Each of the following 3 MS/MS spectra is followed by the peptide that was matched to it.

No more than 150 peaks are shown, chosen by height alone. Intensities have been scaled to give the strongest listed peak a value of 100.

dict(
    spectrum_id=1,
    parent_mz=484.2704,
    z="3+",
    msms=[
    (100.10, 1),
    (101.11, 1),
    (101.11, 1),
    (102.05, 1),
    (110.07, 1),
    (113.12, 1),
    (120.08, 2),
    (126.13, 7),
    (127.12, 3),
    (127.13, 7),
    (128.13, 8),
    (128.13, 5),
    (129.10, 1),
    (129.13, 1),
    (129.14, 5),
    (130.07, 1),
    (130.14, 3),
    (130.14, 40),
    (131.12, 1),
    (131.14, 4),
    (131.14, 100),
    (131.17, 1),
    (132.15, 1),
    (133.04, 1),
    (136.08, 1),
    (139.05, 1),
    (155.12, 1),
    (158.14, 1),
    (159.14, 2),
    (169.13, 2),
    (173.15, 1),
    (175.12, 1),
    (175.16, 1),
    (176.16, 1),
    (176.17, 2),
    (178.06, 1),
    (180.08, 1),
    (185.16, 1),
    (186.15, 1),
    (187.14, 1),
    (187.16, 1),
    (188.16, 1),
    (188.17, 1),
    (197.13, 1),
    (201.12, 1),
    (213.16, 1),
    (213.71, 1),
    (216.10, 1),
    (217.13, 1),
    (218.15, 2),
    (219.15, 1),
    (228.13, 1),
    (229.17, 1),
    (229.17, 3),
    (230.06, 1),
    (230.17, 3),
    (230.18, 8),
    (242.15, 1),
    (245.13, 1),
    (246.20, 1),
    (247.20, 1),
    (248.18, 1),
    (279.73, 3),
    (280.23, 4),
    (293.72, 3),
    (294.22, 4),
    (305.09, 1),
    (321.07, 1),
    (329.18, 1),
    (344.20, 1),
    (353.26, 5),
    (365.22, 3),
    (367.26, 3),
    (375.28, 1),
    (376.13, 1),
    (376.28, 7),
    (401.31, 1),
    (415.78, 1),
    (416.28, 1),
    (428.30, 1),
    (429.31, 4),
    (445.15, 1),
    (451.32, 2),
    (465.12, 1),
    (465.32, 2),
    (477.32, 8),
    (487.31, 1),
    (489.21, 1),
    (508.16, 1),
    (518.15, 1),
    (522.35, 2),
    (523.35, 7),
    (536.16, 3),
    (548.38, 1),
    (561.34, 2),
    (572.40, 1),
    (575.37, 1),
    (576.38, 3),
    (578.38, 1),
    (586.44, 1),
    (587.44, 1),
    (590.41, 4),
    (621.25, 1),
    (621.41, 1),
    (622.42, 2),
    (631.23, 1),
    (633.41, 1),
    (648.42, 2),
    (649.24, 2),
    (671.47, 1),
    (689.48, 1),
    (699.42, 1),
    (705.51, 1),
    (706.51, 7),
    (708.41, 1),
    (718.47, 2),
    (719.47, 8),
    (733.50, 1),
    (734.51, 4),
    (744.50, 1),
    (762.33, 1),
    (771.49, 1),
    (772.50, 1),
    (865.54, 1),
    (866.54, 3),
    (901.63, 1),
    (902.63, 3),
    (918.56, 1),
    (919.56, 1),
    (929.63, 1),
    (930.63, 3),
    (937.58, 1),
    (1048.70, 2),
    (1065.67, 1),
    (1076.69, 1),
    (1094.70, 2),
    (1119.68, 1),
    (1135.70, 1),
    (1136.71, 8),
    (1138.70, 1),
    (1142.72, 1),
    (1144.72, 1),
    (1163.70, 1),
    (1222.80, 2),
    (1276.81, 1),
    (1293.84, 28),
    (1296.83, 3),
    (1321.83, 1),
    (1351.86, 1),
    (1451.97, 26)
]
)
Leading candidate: C[+57.0215]C[+57.0215]SGAIIVLTK[+229.1629] 0.90
Precursor mass error: +0.5 ppm; Protein: Pyruvate kinase PKM (PKM, P14618); Species: Homo sapiens; Measured neutral mass: 1449.789 Da; Order taken from the database: S3-G4
Identified fragments:
131.14	reporter ion
130.14	reporter ion
477.32	y2
128.13	reporter ion
126.13	reporter ion
376.28	y1
127.13	reporter ion
129.14	reporter ion
128.13	reporter ion
590.41	y3
131.14	reporter ion
130.14	reporter ion
536.16	b5
127.12	reporter ion
230.17	intact tag
649.24	b6
321.07	b2
689.48	y4
133.04	a1
508.16	a5
621.25	a6
572.40	y3-H2O
465.12	b4
129.13	reporter ion
762.33	b7
518.15	b5-H2O
132.15	reporter ion M+1
671.47	y4-H2O
631.23	b6-H2O

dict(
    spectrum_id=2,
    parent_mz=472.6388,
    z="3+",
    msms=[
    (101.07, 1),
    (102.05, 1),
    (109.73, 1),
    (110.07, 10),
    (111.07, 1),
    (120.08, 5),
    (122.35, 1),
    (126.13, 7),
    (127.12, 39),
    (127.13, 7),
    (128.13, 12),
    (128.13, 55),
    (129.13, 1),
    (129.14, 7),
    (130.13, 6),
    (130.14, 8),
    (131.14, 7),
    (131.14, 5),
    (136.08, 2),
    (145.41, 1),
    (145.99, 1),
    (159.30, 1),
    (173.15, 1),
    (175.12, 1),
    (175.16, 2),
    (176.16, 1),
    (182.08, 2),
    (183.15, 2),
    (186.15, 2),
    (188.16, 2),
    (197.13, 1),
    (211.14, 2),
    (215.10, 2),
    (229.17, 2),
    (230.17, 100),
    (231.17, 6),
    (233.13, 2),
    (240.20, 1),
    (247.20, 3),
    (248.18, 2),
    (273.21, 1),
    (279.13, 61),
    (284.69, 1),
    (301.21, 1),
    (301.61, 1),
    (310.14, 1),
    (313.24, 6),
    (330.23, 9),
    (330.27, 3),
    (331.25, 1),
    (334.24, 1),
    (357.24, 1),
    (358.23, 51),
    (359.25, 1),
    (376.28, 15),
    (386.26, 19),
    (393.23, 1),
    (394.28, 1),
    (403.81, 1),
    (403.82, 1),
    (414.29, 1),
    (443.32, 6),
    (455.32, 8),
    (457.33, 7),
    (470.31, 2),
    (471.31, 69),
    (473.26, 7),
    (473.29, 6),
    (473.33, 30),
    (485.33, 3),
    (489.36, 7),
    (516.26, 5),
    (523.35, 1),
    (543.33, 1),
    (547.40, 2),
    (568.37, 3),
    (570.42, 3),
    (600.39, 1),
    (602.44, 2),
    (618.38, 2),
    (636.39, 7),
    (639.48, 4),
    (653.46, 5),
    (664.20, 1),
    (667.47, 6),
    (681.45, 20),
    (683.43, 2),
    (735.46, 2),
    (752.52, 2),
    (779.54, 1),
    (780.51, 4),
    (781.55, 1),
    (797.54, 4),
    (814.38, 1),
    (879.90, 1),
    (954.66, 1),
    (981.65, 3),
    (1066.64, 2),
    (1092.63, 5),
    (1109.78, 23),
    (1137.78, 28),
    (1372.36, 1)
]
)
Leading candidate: [+229.1629]-QLPLVK[+229.1629]PY 0.99
Precursor mass error: -0.6 ppm; Measured neutral mass: 1414.895 Da; Order taken from the database: L2-P3
Identified fragments:
230.17	intact tag
279.13	y2
128.13	reporter ion
358.23	b1
127.12	reporter ion
1137.78	b6
1109.78	a6
681.45	b4
128.13	reporter ion
330.23	a1
130.14	reporter ion
131.14	reporter ion
636.39	y3
126.13	reporter ion
129.14	reporter ion
127.13	reporter ion
130.13	reporter ion
667.47	PLVK[+229.1629] internal
443.32	a2
231.17	intact tag M+1
131.14	reporter ion
653.46	a4
780.51	b5
570.42	LVK[+229.1629] internal
568.37	b3
752.52	a5
735.46	y4
136.08	imm Y
618.38	y3-H2O
182.08	y1
129.13	reporter ion
101.07	imm Q

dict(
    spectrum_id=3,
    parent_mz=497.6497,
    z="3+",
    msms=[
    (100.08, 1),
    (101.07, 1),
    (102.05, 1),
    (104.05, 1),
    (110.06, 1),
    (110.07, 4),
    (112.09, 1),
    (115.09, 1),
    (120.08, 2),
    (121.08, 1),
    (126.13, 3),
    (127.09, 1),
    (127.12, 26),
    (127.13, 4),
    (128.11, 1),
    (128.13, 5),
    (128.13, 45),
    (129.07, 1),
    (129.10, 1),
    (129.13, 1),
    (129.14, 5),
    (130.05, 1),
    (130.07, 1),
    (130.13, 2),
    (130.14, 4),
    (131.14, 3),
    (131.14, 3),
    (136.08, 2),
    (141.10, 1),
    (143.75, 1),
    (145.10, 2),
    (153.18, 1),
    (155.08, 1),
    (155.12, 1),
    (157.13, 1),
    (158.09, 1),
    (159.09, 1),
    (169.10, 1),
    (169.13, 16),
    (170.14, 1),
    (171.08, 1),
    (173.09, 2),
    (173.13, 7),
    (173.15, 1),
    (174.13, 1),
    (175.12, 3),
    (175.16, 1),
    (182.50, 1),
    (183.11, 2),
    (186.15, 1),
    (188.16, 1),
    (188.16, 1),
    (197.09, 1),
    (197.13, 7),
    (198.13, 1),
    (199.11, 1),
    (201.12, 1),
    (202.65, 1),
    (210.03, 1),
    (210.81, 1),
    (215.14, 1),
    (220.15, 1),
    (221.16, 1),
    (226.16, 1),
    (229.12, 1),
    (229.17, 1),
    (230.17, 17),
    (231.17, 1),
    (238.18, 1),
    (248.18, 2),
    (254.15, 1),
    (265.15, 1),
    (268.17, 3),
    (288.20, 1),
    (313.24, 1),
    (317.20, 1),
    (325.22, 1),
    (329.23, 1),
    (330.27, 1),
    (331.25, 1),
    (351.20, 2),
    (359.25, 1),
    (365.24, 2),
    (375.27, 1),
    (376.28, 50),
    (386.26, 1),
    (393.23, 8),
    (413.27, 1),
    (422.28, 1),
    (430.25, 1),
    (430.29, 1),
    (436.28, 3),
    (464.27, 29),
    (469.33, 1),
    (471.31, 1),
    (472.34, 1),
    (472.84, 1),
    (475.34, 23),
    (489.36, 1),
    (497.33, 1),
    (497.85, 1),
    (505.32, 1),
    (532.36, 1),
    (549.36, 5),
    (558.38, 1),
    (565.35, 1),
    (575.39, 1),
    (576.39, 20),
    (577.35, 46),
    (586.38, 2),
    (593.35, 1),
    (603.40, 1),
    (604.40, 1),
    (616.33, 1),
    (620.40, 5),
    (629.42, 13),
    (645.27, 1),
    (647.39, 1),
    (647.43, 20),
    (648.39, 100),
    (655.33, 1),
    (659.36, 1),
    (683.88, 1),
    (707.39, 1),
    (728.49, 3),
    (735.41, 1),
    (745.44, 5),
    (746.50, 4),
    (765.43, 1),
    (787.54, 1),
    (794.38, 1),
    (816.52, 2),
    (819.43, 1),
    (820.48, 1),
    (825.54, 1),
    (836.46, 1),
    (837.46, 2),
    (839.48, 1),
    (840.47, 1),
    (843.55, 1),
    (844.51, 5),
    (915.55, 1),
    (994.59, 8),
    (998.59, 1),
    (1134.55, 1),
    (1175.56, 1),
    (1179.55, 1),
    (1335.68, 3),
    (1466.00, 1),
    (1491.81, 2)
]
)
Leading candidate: [+229.1629]-YALAPVATVK[+229.1629] 0.99
Precursor mass error: -0.1 ppm; Protein: Gastric triacylglycerol lipase (LIPF, P07098); Species: Homo sapiens; Measured neutral mass: 1489.927 Da; Order taken from the database: none
Identified fragments:
648.39	b4
376.28	y1
577.35	b3
128.13	reporter ion
464.27	b2
127.12	reporter ion
475.34	y2
576.39	y3
647.43	y4
230.17	intact tag
169.13	PV-CO internal
629.42	y4-H2O
393.23	b1
197.13	PV internal
173.13	TV-CO internal
844.51	b6
128.13	reporter ion
129.14	reporter ion
620.40	a4
549.36	a3
745.44	b5
127.13	reporter ion
130.14	reporter ion
746.50	y5
126.13	reporter ion
436.28	a2
268.17	APV internal
131.14	reporter ion
728.49	y5-H2O
131.14	reporter ion
130.13	reporter ion
365.24	a1
173.09	AT internal
816.52	a6
183.11	TV-H2O internal
145.10	AT-CO internal
136.08	imm Y
201.12	TV internal
558.38	y3-H2O
915.55	b7
231.17	intact tag M+1
155.08	AT-H2O internal
359.25	y1-NH3
825.54	y6-H2O
170.14	PV-CO internal M+1
169.10	AP internal
129.13	reporter ion
413.27	y6-H2O^2
998.59	b8-H2O
843.55	y6
238.18	y2^2
141.10	AP-CO internal
174.13	TV-CO internal M+1
422.28	y6^2
198.13	PV internal M+1

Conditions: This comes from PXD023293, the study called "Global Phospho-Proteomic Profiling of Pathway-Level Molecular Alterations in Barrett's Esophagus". Biological source: Homo sapiens. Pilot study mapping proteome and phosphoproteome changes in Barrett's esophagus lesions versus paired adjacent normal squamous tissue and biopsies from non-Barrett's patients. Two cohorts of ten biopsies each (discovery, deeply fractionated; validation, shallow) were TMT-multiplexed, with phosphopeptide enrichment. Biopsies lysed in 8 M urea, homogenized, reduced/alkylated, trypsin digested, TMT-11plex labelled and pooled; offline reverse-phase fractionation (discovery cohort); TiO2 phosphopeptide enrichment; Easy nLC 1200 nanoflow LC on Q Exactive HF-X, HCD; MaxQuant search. For digestion, trypsin was used. Spectrometer: Q Exactive HF-X. Charge deconvolution was applied to those fragments whose charge was readable.